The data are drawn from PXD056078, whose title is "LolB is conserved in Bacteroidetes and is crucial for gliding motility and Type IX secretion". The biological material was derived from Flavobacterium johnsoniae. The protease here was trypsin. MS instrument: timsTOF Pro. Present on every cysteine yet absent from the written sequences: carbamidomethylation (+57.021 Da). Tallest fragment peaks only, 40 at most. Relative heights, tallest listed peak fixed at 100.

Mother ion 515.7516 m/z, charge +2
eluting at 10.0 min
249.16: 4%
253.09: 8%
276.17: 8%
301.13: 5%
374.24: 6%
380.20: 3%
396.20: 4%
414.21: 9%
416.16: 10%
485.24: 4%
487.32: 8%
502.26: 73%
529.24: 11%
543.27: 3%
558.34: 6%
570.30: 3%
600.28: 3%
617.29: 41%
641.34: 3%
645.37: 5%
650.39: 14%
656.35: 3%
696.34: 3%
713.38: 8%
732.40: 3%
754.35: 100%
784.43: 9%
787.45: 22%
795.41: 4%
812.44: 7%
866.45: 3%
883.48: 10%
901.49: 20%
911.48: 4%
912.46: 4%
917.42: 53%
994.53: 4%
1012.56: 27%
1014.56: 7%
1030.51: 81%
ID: IYHDPETR
Match probability: 99%
Other contenders: none
Modified residues: none
Molecular formula: C45H67N13O15
Monoisotopic mass: 1029.4880 Da
Precursor error: +0.7 ppm
Cleavages seen: 5 of 7
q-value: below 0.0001
Measured neutral mass: 1029.489 Da
Fragment ions:
* 249.16 = a2
* 253.09 = internal HD
* 276.17 = y2
* 301.13 = internal YH
* 396.20 = b3-H2O
* 414.21 = b3
* 416.16 = internal YHD
* 485.24 = y4-NH3
* 502.26 = y4
* 529.24 = b4
* 617.29 = y5
* 754.35 = y6
* 917.42 = y7
Probably co-isolated: KNHYIGVAK (2+, m/z 515.30): y4 374.24, b4 543.27, y6 650.39, b5 656.35, b6 713.38, y7 787.45, b7 812.44, b8 883.48, y8 901.49